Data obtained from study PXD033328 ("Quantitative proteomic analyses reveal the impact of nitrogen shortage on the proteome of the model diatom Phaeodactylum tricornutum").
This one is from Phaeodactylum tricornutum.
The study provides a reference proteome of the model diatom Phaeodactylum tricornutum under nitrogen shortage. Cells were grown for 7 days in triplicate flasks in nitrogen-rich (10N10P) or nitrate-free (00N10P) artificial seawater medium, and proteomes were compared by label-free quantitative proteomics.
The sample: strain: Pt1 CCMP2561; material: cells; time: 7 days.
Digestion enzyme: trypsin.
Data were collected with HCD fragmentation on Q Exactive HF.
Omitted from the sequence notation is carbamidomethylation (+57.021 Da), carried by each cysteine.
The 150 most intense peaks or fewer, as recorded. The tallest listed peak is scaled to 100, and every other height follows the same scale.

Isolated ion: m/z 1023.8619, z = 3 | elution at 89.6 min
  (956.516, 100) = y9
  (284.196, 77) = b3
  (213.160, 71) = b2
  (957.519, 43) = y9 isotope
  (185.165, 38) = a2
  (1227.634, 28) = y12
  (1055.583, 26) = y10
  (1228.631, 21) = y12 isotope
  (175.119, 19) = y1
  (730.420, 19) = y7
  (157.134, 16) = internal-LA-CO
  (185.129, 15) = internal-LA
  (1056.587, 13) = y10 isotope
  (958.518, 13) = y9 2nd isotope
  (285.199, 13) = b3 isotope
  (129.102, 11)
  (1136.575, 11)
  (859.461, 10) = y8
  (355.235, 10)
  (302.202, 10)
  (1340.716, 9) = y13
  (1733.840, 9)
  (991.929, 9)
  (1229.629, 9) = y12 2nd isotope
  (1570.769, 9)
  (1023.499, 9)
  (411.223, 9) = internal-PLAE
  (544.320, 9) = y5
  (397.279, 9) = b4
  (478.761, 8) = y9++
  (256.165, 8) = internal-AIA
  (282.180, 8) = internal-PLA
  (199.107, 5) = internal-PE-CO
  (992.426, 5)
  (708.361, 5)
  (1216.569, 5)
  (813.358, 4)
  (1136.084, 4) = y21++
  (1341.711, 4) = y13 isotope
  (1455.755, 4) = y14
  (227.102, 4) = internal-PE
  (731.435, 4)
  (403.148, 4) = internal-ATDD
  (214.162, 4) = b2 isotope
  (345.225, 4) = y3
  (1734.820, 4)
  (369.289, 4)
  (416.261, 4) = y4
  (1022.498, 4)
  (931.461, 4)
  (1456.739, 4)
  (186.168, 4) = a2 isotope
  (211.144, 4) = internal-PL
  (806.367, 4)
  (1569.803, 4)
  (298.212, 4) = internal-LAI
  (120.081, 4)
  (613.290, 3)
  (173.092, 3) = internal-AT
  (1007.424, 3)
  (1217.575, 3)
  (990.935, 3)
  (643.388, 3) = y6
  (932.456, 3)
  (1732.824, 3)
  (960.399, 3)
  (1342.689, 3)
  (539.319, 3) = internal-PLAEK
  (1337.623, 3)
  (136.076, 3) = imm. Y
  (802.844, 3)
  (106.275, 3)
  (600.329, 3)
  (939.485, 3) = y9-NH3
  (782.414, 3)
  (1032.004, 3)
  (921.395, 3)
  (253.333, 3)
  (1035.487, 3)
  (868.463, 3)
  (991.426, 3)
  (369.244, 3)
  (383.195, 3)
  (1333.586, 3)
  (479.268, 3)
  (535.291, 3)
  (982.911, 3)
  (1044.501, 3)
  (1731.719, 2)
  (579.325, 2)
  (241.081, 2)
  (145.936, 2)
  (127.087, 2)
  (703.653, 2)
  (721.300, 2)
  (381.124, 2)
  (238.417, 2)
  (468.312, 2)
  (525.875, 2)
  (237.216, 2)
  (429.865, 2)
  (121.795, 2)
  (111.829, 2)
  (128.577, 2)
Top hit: VLAIATDDPLAEKYNDIGDVPESVQAGIR
ID confidence: firm
Modifications: none | Molecular formula: C134H217N35O47 | Calculated monoisotopic mass: 3068.5666 Da | Mass error: -0.9 ppm | Intensity explained: 73% | Protein: inorganic diphosphatase (PTTT1_LOCUS15833, A0A8J9S6N0) | Residues: 105-133 | Observed mass: 3068.564 Da